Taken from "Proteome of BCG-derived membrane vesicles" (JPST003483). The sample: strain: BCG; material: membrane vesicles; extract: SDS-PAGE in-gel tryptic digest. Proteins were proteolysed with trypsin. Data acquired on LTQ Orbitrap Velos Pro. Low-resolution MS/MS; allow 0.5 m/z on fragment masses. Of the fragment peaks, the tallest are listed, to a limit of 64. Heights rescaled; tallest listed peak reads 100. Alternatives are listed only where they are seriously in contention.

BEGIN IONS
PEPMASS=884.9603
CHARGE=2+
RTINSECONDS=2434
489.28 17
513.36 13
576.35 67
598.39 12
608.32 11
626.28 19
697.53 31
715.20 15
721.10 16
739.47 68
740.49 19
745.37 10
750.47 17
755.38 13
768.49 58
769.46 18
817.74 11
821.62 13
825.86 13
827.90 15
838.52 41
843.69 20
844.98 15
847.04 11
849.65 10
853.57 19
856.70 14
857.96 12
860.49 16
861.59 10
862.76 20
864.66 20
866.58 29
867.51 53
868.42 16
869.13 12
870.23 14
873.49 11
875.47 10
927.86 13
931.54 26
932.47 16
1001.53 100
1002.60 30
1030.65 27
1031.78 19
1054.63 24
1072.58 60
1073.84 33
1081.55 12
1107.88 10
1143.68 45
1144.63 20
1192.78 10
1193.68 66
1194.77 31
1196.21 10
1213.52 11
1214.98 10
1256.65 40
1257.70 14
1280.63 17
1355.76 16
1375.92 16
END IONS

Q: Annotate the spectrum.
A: 489.28 (y4), 513.36 (b6), 576.35 (y5), 598.39 (a7), 608.32 (b7-18), 626.28 (b7), 697.53 (b8), 739.47 (y6), 740.49 (y6+i), 750.47 (b9-18), 768.49 (b9), 769.46 (b9+i), 838.52 (y7), 931.54 (b10), 932.47 (b10+i), 1001.53 (y8), 1002.60 (y8+i), 1030.65 (b11), 1031.78 (b11+i), 1054.63 (y9-18), 1072.58 (y9), 1143.68 (y10), 1144.63 (y10+i), 1193.68 (b12), 1194.77 (b12+i), 1256.65 (y11), 1257.70 (y11+i), 1280.63 (b13), 1355.76 (y12)

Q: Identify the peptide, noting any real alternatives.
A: DVGAAVLAAYVYSLDNK [99%]

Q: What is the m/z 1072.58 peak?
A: The annotation at m/z 1072.58 is y9, which stands for the last 9 residues (AYVYSLDNK), charge 1+.

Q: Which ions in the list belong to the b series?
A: b6, b7, b8, b9, b10, b11, b12 and b13.